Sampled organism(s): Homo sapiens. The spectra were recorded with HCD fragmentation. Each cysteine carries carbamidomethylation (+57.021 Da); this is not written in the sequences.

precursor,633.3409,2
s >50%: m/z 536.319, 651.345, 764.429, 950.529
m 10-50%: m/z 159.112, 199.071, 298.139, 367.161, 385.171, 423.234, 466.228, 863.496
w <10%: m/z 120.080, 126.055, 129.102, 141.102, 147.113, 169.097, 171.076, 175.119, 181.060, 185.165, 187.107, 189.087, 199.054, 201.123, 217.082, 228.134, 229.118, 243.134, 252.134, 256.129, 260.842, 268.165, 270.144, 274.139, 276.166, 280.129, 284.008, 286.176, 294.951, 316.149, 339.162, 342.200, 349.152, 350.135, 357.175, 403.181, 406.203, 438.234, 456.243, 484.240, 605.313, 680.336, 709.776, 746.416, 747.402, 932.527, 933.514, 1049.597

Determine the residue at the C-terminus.
Arginine (R)

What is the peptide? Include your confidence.
ESVSVLN(deam)LFTR
Match confidence: 0.99

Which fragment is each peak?
- 175.119: y(1)
- 276.166: y(2)
- 423.234: y(3)
- 536.319: y(4)
- 651.345: y(5)
- 764.429: y(6)
- 863.496: y(7)
- 950.529: y(8)
- 1049.597: y(9)
- 217.082: b(2)
- 316.149: b(3)
- 403.181: b(4)
- 406.203: y(3)-NH3
- 746.416: y(6)-H2O
- 747.402: y(6)-NH3
- 199.071: b(2)-H2O
- 298.139: b(3)-H2O
- 385.171: b(4)-H2O
- 484.240: b(5)-H2O
- 189.087: a(2)
- 159.112: int(SV-CO)
- 169.097: int(SV-H2O)
- 187.107: int(SV)
- 201.123: int(LN(deam)-CO)
- 229.118: int(LN(deam))
- 256.129: int(SVS-H2O)
- 268.165: int(VSV-H2O)
- 274.139: int(SVS)
- 286.176: int(VSV)
- 342.200: int(LN(deam)L)
- 120.080: imm F

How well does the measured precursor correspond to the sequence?
With a calculated m/z of 633.3404, the error comes to +0.7 ppm.

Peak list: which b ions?
b2, b3 and b4.

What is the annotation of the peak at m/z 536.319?
Ion: y(4). m/z: 536.319. Corresponds to the last 4 residues (LFTR), charge 1+.

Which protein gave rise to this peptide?
Fizzy-related protein homolog (FZR1, Q9UM11), residues 484 to 494.